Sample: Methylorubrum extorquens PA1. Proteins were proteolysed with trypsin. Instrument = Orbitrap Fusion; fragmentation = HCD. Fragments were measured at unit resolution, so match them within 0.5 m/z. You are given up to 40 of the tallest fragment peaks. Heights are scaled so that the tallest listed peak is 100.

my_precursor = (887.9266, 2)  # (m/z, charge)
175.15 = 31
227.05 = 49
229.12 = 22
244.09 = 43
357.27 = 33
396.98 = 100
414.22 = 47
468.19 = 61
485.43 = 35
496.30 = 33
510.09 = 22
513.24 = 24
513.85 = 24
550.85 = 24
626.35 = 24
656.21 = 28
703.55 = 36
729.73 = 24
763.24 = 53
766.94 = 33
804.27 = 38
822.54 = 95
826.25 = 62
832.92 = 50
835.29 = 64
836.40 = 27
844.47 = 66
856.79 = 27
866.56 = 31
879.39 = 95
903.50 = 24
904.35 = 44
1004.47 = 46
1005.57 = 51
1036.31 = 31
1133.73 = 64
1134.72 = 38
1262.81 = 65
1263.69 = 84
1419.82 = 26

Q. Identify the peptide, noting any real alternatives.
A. QDLGVEETAESDNIVR - 99%

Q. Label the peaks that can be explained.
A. 175.15 = y1, 227.05 = b2-NH3, 244.09 = b2, 357.27 = b3, 414.22 = b4, 496.30 = b5-NH3, 513.24 = b5, 703.55 = y6, 879.39 = prec-H2O²⁺, 903.50 = y8, 1004.47 = y9, 1133.73 = y10, 1134.72 = y10 13C, 1262.81 = y11

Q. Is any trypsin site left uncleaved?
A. None present.

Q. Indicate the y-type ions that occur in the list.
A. y1, y6, y8, y9, y10 and y11.

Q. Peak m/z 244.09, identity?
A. m/z 244.09 is b2: the first 2 residues (QD), charge 1+.